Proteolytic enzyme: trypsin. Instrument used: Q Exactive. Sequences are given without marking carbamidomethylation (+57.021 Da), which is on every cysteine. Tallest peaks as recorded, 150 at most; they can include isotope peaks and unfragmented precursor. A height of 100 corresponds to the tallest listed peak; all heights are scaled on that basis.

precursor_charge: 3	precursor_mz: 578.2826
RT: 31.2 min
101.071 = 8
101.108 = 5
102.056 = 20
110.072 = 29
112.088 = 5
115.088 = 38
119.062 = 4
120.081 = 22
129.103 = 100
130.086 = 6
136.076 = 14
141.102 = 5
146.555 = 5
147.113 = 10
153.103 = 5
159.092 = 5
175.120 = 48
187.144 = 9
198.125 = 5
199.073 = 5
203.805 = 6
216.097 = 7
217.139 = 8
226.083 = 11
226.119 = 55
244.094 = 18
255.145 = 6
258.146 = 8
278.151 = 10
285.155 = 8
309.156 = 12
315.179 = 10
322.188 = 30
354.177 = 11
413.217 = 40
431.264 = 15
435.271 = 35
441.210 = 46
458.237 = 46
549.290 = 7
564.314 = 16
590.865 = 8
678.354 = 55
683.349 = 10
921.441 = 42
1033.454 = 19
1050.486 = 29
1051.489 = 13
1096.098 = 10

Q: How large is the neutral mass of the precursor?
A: It comes to 1731.826 Da, via (m/z − 1.00728) × 3.

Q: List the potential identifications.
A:
  SKGANPQENENELFR	0.99

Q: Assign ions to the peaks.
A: 226.119 internal PQ, 678.354 y5, 175.120 y1, 441.210 b5-NH3, 458.237 b5, 921.441 y7, 435.271 y3, 322.188 y2, 1050.486 y8, 120.081 immonium F, 102.056 immonium E, 1033.454 y8-NH3, 244.094 internal EN, 564.314 y4, 1051.489 y8+i, 226.083 internal EN-H2O, 683.349 b7, 278.151 b6^2, 101.071 immonium Q, 216.097 internal EN-CO, 255.145 b3-H2O, 112.088 immonium R-NH3, 101.108 immonium K, 198.125 b2-H2O

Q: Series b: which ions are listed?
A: b5, b6 and b7.

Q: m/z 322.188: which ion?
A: At m/z 322.188 the ion is y2, which denotes the last 2 residues (FR), charge 1+.

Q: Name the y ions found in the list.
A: y1, y2, y3, y4, y5, y7 and y8.